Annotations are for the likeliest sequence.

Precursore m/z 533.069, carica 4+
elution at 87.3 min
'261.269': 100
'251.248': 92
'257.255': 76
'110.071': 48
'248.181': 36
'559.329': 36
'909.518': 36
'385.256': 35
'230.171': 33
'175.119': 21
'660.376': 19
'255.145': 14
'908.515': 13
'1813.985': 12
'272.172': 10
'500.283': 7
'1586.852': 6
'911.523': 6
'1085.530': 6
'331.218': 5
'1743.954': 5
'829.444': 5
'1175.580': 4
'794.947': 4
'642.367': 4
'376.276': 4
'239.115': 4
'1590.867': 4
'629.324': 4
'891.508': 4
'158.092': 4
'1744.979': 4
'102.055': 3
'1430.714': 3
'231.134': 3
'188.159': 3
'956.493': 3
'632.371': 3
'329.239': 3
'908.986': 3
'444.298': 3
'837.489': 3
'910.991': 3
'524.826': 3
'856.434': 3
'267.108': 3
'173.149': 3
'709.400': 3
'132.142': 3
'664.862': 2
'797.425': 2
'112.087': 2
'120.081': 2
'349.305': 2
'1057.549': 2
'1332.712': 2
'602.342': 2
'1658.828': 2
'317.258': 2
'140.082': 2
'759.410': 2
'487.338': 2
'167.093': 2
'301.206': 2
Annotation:
175.119 → y(1)
272.172 → y(2)
385.256 → y(3)
500.283 → y(4)
629.324 → y(5)
329.239 → b(1)
158.092 → y(1)-NH3
255.145 → y(2)-NH3
102.055 → immonium E
112.087 → immonium R-NH3
230.171 → tag ion
Best candidate: (+229.16)-VK(+229.16)DDK(+229.16)NLEDIPR
Reliability: fairly high
Theoretical neutral mass: 2128.2461 Da
Matched intensity: 18%
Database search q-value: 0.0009
Stretches of unproven order: K2-L7

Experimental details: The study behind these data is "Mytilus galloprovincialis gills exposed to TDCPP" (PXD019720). The sample is from Mytilus galloprovincialis. Digest: trypsin. Note that the instrument was LTQ Orbitrap Elite.